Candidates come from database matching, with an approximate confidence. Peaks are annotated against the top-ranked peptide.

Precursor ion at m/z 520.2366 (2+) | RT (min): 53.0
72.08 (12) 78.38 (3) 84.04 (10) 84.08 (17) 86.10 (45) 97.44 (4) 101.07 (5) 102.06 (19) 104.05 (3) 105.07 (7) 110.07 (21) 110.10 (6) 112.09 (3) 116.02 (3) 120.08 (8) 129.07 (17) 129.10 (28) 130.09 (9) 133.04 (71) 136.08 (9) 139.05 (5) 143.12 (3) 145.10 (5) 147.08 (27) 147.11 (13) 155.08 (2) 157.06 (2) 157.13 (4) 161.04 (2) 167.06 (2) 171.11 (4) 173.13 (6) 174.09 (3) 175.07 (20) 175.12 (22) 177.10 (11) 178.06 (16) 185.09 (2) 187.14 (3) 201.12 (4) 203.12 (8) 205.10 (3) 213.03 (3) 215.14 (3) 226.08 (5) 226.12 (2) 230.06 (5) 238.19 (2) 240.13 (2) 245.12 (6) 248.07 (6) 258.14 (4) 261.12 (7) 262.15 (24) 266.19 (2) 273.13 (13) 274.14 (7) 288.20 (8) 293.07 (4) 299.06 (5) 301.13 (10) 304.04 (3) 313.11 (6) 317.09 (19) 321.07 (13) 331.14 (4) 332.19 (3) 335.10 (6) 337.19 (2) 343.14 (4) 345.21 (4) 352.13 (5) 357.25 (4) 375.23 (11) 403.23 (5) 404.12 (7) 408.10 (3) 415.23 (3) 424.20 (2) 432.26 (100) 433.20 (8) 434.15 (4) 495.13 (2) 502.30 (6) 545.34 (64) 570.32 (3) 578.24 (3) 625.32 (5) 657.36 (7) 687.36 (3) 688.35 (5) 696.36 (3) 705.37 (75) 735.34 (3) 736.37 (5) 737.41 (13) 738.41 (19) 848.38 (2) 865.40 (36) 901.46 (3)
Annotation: imm(L/I) 86.10 | imm(R-NH3) 112.09 | imm(C(cam)) 133.04 | int. LG-CO 143.12 | a2 147.08 | b2-H2O 157.06 | int. LG 171.11 | int. LS-CO 173.13 | b2 175.07 | y1 175.12 | int. LS 201.12 | int. SC[+57.0215]-H2O 230.06 | int. GLS-H2O 240.13 | y2-NH3 245.12 | int. SC[+57.0215] 248.07 | int. GLS 258.14 | y2 262.15 | int. C[+57.0215]C[+57.0215]-CO 293.07 | b3-H2O 317.09 | int. C[+57.0215]C[+57.0215] 321.07 | int. C[+57.0215]LG 331.14 | b3 335.10 | y3 375.23 | int. SC[+57.0215]C[+57.0215] 408.10 | y4-NH3 415.23 | y7-H2O++ 424.20 | y4 432.26 | y7++ 433.20 | int. C[+57.0215]C[+57.0215]L 434.15 | b4 495.13 | y5 545.34 | y6-H2O 687.36 | y6-NH3 688.35 | y6 705.37 | y7-NH3 848.38 | y7 865.40
Candidate sequences:
1) SSC[+57.0215]C[+57.0215]LGLSR (prob. 0.99)
Calculated monoisotopic mass: 1038.4587 Da; Matched intensity: 58%; Backbone bonds with an ion: 7 of 8; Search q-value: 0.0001; Protein: Unconventional myosin-XVIIIa (Myo18a, Q9JMH9); Location: 1157-1165; Taxon: Mus musculus

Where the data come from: Sample origin: Mus musculus. Conditions of this sample: material: whole brain lysate immunoprecipitate; treatment: anti-Gαo IP, GTPγS; dose: 100 µM nucleotide; extract: gel plug in-gel tryptic digest. Proteins were proteolysed with trypsin. Instrument: Q Exactive Plus; fragmentation: HCD.